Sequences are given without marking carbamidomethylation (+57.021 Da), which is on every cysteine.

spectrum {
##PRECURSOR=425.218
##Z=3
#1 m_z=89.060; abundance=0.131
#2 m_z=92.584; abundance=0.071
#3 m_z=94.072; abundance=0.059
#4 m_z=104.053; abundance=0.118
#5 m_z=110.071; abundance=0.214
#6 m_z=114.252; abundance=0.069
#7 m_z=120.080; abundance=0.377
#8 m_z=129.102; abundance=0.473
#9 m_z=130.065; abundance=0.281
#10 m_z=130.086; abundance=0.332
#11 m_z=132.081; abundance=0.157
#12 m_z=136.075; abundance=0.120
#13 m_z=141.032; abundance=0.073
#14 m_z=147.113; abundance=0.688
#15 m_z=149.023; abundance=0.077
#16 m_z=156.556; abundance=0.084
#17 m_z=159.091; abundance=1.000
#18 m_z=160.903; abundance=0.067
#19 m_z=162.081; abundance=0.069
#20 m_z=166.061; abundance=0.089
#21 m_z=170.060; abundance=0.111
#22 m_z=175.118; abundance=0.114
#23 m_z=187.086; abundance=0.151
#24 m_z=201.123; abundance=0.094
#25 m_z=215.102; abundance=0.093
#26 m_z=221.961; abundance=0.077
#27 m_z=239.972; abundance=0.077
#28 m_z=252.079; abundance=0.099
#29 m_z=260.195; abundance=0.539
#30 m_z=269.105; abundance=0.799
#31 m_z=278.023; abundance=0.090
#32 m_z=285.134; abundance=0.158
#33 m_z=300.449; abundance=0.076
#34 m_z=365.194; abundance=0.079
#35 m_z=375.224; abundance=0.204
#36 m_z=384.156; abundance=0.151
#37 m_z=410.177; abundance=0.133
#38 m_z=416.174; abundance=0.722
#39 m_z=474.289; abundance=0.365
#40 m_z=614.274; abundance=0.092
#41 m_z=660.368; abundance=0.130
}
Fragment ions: 147.113 -> y1, 260.195 -> y2, 375.224 -> y3, 474.289 -> y4, 660.368 -> y5, 269.105 -> b2, 416.174 -> b3, 614.274 -> b5, 129.102 -> y1-H2O, 130.086 -> y1-NH3, 215.102 -> VD internal, 285.134 -> HF internal, 104.053 -> immonium M, 110.071 -> immonium H, 120.080 -> immonium F, 159.091 -> immonium W
Best candidate: MHFPTWVDLK
Match probability: 99%
Mods: none
Share of listed intensity explained: 71%
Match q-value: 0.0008
From protein: ATP-dependent RNA helicase DDX1 (Ddx1, Q641Y8)
Termini: one end was not made by the enzyme
Stretches of unproven order: M1-H2, P4-T5

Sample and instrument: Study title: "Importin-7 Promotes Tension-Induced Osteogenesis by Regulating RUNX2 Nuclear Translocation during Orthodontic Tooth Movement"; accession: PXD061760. Sample: Rattus norvegicus. Experimental condition: material: bone marrow mesenchymal stem cells (lysate); pull-down: IgG control; extract: immunoprecipitate. enzyme=trypsin. The spectra were recorded on Q Exactive. Peaks come from MaxQuant's processed lists, in which most multiply charged fragments are given as 1+.